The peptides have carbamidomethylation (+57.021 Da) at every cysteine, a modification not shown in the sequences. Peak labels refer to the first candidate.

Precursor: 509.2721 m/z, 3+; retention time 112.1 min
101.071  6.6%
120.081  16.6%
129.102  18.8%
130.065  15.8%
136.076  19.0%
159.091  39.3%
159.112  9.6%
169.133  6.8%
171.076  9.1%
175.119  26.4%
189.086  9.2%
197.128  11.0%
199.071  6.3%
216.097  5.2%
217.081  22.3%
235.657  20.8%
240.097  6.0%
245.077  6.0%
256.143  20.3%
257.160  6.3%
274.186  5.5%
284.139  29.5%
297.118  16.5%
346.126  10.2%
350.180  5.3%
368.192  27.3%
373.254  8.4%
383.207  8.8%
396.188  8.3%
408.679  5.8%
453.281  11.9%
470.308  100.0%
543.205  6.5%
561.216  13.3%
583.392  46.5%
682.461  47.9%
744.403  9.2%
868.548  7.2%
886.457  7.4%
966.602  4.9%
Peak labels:
175.119,y1 +R
274.186,y2 +V
373.254,y3 +V
470.308,y4 +P
235.657,y4(2+)
583.392,y5 +L
682.461,y6 +V
868.548,y7 +W
217.081,b2 +TD
346.126,b3 +E
561.216,b5 +SQ
257.160,y2-NH3
453.281,y4-NH3
199.071,b2-H2O
543.205,b5-H2O
189.086,a2
169.133,int PV-CO
197.128,int PV
216.097,int SQ
245.077,int DE
256.143,int PW-CO
284.139,int PW
383.207,int PWV
101.071,Imm-Q
159.091,Imm-W
Rank 1: TDESQPWVLPVVR
Estimated confidence: confident
Formula: C69H108N18O21
Calculated monoisotopic mass: 1524.7936 Da
Residues the ladder does not order: T1-D2, S4-Q5

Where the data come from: The sample material stems from Mus musculus. Sample details: genotype: wild type; material: forebrain; extract: integral membrane fraction (carbonate-extracted); time: adult. Proteolysis: trypsin.